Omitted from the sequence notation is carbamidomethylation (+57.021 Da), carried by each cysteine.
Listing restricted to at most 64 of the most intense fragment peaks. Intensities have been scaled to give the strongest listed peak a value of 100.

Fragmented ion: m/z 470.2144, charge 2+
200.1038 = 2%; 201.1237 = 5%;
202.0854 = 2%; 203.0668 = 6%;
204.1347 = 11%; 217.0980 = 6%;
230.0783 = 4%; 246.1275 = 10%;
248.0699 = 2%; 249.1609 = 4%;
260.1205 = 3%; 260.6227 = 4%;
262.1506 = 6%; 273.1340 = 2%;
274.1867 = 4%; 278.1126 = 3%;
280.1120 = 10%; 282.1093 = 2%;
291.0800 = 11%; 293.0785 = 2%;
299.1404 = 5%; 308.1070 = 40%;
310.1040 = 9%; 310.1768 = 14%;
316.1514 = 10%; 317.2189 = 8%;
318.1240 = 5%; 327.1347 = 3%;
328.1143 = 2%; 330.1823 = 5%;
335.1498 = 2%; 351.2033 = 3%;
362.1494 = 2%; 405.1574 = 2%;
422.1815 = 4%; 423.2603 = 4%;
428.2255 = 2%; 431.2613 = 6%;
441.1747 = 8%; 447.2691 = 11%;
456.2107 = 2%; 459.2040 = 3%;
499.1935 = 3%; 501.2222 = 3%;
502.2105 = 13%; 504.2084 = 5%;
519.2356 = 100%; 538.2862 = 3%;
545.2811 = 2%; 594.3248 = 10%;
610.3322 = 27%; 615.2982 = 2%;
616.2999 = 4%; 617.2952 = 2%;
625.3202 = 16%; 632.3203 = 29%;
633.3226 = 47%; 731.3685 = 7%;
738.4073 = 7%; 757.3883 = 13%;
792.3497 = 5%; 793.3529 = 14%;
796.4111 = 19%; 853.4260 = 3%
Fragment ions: 335.1498 y2 +CR, 422.1815 y3 +S, 519.2356 y4 +P, 260.1205 y4^2, 632.3203 y5 +I, 792.3497 y6 +C, 308.1070 b2 +FC, 318.1240 y2-NH3, 405.1574 y3-NH3, 501.2222 y4-H2O, 502.2105 y4-NH3, 615.2982 y5-NH3, 280.1120 a2
Top candidate: FCIPSCR
Confidence: 99%
Calculated mass: 938.4102 Da
Precursor mass error: +4.3 ppm
Explained intensity: 37%
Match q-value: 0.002
Source protein: EGF-like domain-containing protein (LOC113523011, A0A6J3C0D9)
Residues: 177-183
Taxon: Galleria mellonella
Precursor neutral mass: 938.414 Da
Stretches of unproven order: C6-R7

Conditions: Species: Galleria mellonella. Experimental condition: material: saliva; time: larva; medium: beeswax. Peptides were produced with trypsin as the protease. Which instrument? Q Exactive HF.